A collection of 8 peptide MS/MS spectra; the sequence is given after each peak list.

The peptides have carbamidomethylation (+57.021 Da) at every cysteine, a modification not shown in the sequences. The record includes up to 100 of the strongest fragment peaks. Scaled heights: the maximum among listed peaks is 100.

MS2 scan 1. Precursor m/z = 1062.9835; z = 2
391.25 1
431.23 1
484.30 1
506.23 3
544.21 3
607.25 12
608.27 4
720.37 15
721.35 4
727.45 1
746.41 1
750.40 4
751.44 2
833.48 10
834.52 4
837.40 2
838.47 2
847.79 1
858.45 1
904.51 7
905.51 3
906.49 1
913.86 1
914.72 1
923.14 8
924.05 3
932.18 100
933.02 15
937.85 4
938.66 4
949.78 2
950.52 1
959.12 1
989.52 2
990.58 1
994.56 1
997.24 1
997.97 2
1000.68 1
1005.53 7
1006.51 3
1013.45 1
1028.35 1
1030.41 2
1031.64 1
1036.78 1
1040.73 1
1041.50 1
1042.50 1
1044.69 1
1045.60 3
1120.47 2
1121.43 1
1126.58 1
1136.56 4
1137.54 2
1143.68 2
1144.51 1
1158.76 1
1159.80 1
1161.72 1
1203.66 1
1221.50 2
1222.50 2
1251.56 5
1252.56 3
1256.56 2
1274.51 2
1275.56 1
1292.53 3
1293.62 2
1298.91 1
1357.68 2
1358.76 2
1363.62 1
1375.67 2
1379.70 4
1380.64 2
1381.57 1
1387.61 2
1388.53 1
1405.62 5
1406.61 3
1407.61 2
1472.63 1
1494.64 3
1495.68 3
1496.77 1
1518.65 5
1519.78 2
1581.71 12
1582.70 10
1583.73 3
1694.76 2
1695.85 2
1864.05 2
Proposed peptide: MMPAISDQDMTALLTDESR 0.99
Fragment ions: 506.23: y(4) | 544.21: b(5) | 607.25: y(5) | 608.27: y(5) M+1 | 720.37: y(6) | 721.35: y(6) M+1 | 833.48: y(7) | 834.52: y(7) M+1 | 904.51: y(8) | 905.51: y(8) M+1 | 923.14: y(17)-H2O 2+ | 932.18: y(17) 2+ | 1005.53: y(9) | 1006.51: y(9) M+1 | 1120.47: b(10) | 1121.43: b(10) M+1 | 1136.56: y(10) | 1137.54: y(10) M+1 | 1221.50: b(11) | 1222.50: b(11) M+1 | 1251.56: y(11) | 1252.56: y(11) M+1 | 1274.51: b(12)-H2O | 1292.53: b(12) | 1293.62: b(12) M+1 | 1379.70: y(12) | 1380.64: y(12) M+1 | 1405.62: b(13) | 1406.61: b(13) M+1 | 1494.64: y(13) | 1495.68: y(13) M+1 | 1518.65: b(14) | 1519.78: b(14) M+1 | 1581.71: y(14) | 1582.70: y(14) M+1 | 1694.76: y(15) | 1695.85: y(15) M+1

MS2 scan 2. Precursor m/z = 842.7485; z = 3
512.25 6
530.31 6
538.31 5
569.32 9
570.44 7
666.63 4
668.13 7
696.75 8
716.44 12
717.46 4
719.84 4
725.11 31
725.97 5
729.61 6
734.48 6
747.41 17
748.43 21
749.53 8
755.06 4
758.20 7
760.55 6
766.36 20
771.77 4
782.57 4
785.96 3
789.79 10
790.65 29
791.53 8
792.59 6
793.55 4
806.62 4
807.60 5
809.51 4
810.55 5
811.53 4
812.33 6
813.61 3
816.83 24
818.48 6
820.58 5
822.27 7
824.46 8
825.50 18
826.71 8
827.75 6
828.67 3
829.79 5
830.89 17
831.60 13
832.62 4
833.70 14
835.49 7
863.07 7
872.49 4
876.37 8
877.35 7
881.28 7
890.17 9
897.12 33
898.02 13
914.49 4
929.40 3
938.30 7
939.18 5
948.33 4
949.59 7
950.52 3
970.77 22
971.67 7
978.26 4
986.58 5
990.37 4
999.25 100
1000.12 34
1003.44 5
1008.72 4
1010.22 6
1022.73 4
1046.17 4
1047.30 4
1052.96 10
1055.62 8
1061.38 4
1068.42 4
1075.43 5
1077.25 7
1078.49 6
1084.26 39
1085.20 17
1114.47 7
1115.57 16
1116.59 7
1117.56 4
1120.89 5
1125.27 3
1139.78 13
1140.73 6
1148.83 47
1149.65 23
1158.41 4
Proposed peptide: TEEGLGFNVMGGKEQNSPIYISR 0.99
Fragment ions: 530.31: b(5) | 538.31: y(4) | 569.32: b(6)-H2O | 725.11: y(13) 2+ | 734.48: b(7) | 748.43: y(6) | 749.53: y(6) M+1 | 766.36: y(21) 3+ | 790.65: y(14) 2+ | 835.49: y(7) | 890.17: b(17) 2+ | 897.12: y(16) 2+ | 949.59: y(8) | 950.52: y(8) M+1 | 970.77: y(17) 2+ | 999.25: y(18) 2+ | 1055.62: y(19) 2+ | 1084.26: y(20) 2+ | 1139.78: y(21)-H2O 2+ | 1148.83: y(21) 2+

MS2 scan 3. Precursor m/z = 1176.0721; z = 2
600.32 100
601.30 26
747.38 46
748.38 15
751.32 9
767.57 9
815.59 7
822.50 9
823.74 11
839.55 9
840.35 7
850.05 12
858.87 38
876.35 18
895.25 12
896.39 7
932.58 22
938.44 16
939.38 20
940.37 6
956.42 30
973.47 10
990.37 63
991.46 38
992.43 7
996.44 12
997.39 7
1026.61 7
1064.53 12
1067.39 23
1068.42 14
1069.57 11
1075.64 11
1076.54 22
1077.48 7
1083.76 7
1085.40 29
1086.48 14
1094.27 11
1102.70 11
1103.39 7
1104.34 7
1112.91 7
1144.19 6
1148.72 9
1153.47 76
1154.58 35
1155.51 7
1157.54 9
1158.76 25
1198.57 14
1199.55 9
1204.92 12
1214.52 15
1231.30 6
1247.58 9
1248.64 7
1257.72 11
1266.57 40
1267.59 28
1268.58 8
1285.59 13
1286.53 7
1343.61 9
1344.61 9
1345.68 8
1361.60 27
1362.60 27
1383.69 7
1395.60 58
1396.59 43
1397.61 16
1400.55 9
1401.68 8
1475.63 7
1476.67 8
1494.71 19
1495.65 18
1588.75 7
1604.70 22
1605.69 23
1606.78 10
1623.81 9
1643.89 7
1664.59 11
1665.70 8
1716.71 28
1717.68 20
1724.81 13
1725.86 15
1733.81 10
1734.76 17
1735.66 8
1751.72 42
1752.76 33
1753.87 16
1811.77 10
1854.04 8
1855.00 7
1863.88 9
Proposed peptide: NALAQETEVELYNEFPDQIK 0.99
Fragment ions: 600.32: y(5) | 601.30: y(5) M+1 | 747.38: y(6) | 748.38: y(6) M+1 | 876.35: y(7) | 938.44: b(9)-H2O | 939.38: b(9)-NH3 | 940.37: b(9)-NH3 M+1 | 956.42: b(9) | 990.37: y(8) | 991.46: y(8) M+1 | 1067.39: b(10)-H2O | 1083.76: y(18) 2+ | 1085.40: b(10) | 1086.48: b(10) M+1 | 1153.47: y(9) | 1154.58: y(9) M+1 | 1198.57: b(11) | 1199.55: b(11) M+1 | 1266.57: y(10) | 1267.59: y(10) M+1 | 1343.61: b(12)-H2O | 1361.60: b(12) | 1362.60: b(12) M+1 | 1395.60: y(11) | 1396.59: y(11) M+1 | 1475.63: b(13) | 1476.67: y(12)-H2O | 1494.71: y(12) | 1495.65: y(12) M+1 | 1604.70: b(14) | 1623.81: y(13) | 1724.81: y(14) | 1725.86: y(14) M+1 | 1733.81: b(15)-H2O | 1734.76: b(15)-NH3 | 1735.66: b(15)-NH3 M+1 | 1751.72: b(15) | 1752.76: b(15) M+1

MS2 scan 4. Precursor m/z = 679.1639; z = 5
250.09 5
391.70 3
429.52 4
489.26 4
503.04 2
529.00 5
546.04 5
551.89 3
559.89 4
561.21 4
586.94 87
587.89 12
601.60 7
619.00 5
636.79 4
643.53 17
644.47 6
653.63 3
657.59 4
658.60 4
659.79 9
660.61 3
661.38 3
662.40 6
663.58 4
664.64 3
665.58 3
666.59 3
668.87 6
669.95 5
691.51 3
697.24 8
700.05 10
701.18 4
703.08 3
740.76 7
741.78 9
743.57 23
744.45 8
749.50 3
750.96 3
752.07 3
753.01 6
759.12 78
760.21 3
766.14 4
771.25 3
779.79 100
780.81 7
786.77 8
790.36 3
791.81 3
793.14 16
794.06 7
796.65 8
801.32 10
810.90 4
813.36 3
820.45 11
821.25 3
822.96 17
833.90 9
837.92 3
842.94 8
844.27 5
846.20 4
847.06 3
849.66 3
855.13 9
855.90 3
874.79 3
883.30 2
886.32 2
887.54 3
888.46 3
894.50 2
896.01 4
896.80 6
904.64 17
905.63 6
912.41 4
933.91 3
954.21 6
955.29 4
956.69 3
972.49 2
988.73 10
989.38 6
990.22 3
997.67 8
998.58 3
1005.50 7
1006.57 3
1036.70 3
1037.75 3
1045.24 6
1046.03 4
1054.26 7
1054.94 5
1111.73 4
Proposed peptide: NYDELEKLIPQHDIVVSLLPYVFHPDVAK 0.99
Fragment ions: 586.94: y(10) 2+ | 643.53: y(11) 2+ | 700.05: y(12) 2+ | 743.57: y(13) 2+ | 759.12: y(20) 3+ | 793.14: y(14) 2+ | 813.36: y(7) | 842.94: y(15) 2+ | 855.13: b(14) 2+ | 904.64: b(15) 2+ | 912.41: y(8) | 988.73: b(17)-H2O 2+ | 1005.50: b(8) | 1006.57: b(8) M+1

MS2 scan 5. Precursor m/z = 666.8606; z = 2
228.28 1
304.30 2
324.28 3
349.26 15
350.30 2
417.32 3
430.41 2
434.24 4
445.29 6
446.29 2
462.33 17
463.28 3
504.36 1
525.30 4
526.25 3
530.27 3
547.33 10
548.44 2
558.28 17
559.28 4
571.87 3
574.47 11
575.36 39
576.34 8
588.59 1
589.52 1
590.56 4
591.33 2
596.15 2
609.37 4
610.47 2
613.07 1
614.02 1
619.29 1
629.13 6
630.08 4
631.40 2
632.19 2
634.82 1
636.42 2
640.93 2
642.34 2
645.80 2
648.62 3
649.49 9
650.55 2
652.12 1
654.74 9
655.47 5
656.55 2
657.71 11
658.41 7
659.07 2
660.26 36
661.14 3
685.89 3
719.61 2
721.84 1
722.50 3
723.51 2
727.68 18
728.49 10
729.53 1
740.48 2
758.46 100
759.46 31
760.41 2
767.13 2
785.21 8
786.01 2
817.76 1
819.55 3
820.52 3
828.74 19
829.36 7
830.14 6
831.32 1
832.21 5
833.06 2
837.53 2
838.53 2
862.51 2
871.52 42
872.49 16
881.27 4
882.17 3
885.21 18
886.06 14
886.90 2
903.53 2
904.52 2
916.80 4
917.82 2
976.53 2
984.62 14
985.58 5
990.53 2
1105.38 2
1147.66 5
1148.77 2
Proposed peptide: ANYILPSGSSPVK 0.99
Fragment ions: 349.26: b(3) | 350.30: b(3) M+1 | 430.41: y(4) | 434.24: a(4) | 445.29: b(4)-NH3 | 446.29: b(4)-NH3 M+1 | 462.33: b(4) | 463.28: b(4) M+1 | 547.33: a(5) | 558.28: b(5)-NH3 | 559.28: b(5)-NH3 M+1 | 574.47: y(6) or y(11) 2+ | 575.36: b(5) | 576.34: b(5) M+1 | 655.47: b(6)-NH3 | 656.55: b(6)-NH3 M+1 | 657.71: precursor-H2O 2+ | 758.46: y(8) | 871.52: y(9) | 872.49: y(9) M+1 | 984.62: y(10) | 985.58: y(10) M+1 | 1147.66: y(11) | 1148.77: y(11) M+1

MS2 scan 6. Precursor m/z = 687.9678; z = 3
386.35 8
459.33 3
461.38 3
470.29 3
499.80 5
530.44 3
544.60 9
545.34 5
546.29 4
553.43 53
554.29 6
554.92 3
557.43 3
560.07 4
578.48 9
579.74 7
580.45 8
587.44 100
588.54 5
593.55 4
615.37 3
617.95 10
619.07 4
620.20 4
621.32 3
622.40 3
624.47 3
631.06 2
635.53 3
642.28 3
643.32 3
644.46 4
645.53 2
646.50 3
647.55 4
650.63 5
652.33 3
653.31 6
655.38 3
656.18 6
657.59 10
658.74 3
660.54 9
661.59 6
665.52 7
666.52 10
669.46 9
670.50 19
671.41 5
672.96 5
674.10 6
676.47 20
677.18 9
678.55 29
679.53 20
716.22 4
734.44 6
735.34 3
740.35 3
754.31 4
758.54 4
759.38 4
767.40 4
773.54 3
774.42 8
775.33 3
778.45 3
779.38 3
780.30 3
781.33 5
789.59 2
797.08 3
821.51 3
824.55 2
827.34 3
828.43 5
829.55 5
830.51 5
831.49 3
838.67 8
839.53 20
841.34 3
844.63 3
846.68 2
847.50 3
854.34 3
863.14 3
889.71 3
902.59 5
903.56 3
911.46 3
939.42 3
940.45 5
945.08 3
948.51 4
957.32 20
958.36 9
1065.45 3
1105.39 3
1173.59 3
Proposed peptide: LQDINDEEPSFNNCPNR 0.99
Fragment ions: 386.35: y(3) | 544.60: y(9)-H2O 2+ | 553.43: y(9) 2+ | 617.95: y(10) 2+ | 660.54: y(5) | 774.42: y(6) | 775.33: y(6) M+1 | 828.43: b(7) | 957.32: b(8) | 958.36: b(8) M+1

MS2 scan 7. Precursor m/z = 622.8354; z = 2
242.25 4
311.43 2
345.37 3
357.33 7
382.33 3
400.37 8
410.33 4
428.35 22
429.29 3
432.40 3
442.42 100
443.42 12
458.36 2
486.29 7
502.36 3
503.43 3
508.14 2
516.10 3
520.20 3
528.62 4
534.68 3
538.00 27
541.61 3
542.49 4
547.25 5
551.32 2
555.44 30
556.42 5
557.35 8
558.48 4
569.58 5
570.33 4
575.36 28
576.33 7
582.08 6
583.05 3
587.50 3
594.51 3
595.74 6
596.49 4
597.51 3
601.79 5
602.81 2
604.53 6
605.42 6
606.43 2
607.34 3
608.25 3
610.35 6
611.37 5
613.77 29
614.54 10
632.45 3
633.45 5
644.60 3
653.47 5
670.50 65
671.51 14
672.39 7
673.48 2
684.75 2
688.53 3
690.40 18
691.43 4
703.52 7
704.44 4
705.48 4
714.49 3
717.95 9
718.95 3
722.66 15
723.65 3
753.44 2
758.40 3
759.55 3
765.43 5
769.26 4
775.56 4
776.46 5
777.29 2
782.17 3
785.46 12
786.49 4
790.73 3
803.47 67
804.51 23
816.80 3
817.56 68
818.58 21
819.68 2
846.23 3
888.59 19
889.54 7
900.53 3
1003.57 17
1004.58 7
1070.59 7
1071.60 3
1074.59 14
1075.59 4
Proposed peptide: GIADAFDLPGLR 0.99
Fragment ions: 242.25: b(3) | 345.37: y(3) | 357.33: b(4) | 400.37: a(5) or y(7)-H2O 2+ | 410.33: b(5)-H2O | 428.35: b(5) | 429.29: b(5) M+1 | 442.42: y(4) | 443.42: y(4) M+1 | 538.00: y(10) 2+ | 555.44: y(5) | 556.42: y(5) M+1 | 557.35: b(6)-H2O | 558.48: b(6)-H2O M+1 | 575.36: b(6) | 576.33: b(6) M+1 | 613.77: precursor-H2O 2+ | 653.47: y(6)-NH3 | 670.50: y(6) | 671.51: y(6) M+1 | 690.40: b(7) | 691.43: b(7) M+1 | 785.46: b(8)-H2O | 786.49: b(8)-H2O M+1 | 803.47: b(8) | 804.51: b(8) M+1 | 817.56: y(7) | 818.58: y(7) M+1 | 888.59: y(8) | 889.54: y(8) M+1 | 900.53: b(9) | 1003.57: y(9) | 1004.58: y(9) M+1 | 1070.59: b(11) | 1071.60: b(11) M+1 | 1074.59: y(10) | 1075.59: y(10) M+1

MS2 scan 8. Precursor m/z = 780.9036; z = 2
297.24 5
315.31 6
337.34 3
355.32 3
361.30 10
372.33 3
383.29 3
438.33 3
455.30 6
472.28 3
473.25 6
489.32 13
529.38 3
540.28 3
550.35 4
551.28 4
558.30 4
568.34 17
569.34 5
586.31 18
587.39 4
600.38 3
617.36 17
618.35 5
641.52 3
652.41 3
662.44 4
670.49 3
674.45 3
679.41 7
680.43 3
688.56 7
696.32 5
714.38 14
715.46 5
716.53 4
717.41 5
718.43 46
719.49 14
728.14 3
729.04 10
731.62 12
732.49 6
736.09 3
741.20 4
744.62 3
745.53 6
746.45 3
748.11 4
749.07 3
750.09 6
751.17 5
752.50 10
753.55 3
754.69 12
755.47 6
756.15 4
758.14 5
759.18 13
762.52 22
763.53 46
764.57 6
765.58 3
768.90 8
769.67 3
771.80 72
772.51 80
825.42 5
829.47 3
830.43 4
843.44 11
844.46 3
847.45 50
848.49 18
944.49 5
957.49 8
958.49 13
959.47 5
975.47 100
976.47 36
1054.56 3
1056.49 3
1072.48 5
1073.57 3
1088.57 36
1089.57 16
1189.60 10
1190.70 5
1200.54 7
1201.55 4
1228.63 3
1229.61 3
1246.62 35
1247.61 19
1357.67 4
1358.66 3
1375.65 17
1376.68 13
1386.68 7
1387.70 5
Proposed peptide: GKEGTIQETQQSVR 0.99
Fragment ions: 297.24: b(3)-H2O | 315.31: b(3) | 361.30: y(3) | 372.33: b(4) | 455.30: b(5)-H2O | 472.28: y(4)-NH3 | 473.25: b(5) | 489.32: y(4) | 558.30: a(6) | 568.34: b(6)-H2O | 586.31: b(6) | 587.39: b(6) M+1 | 600.38: y(5)-NH3 | 617.36: y(5) | 618.35: y(5) M+1 | 696.32: b(7)-H2O | 714.38: b(7) | 715.46: b(7) M+1 | 718.43: y(6) | 719.49: y(6) M+1 | 752.50: y(13) 2+ | 771.80: precursor-H2O 2+ | 825.42: b(8)-H2O | 829.47: y(7)-H2O | 830.43: y(7)-NH3 | 843.44: b(8) | 844.46: b(8) M+1 | 847.45: y(7) | 848.49: y(7) M+1 | 944.49: b(9) | 957.49: y(8)-H2O | 958.49: y(8)-NH3 | 959.47: y(8)-NH3 M+1 | 975.47: y(8) | 976.47: y(8) M+1 | 1054.56: b(10)-H2O | 1072.48: b(10) | 1073.57: b(10) M+1 | 1088.57: y(9) | 1089.57: y(9) M+1 | 1189.60: y(10) | 1190.70: y(10) M+1 | 1200.54: b(11) | 1201.55: b(11) M+1 | 1228.63: y(11)-H2O | 1246.62: y(11) | 1247.61: y(11) M+1 | 1357.67: y(12)-H2O | 1375.65: y(12) | 1376.68: y(12) M+1 | 1386.68: b(13) | 1387.70: b(13) M+1

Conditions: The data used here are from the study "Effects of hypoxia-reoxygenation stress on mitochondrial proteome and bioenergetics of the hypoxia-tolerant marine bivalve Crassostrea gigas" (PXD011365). Origin (species): Magallana gigas. Enzyme: trypsin. The fragment scans are low resolution (about ±0.5 m/z).